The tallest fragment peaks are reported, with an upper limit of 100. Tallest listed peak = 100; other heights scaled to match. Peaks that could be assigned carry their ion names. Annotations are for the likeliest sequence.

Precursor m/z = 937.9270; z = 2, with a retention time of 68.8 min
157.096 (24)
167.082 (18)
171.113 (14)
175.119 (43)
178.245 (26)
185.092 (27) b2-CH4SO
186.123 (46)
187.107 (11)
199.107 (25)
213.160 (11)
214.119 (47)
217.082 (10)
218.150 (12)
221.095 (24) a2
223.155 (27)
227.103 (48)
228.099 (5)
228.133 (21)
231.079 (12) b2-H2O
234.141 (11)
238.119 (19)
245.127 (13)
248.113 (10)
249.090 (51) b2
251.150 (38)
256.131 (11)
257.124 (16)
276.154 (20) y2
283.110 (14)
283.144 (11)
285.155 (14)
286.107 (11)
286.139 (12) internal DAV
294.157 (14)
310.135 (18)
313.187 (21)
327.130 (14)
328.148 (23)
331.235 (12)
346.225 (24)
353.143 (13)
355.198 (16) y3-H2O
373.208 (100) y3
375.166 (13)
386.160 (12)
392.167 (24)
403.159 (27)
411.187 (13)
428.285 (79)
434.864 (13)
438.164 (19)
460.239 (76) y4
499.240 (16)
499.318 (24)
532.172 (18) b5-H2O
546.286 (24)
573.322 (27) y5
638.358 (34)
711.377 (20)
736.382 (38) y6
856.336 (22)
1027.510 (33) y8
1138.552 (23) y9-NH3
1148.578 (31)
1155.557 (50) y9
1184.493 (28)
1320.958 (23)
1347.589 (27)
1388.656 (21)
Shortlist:
1) M[Oxidation]TADDAVQQYYLSPEK, 99%
PTMs: oxidation on M1 | Formula: C81H123N19O30S | Precursor mass error: -0.5 ppm | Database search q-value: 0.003 | From protein: Glutathione transferase (g.38216, A0A1B6FDS3) | Residues whose order the peaks leave open: M1-T2, A3-V7, Q9-Y10, E15-K16

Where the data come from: Sample conditions: organism: Cuerna striata; material: spermatostyles (pooled from several males); extract: SDS-PAGE gel slice, in-gel tryptic digest; fraction: gel slice 4. Proteolytic enzyme: trypsin. Mass spectrometer used: Orbitrap Fusion Lumos.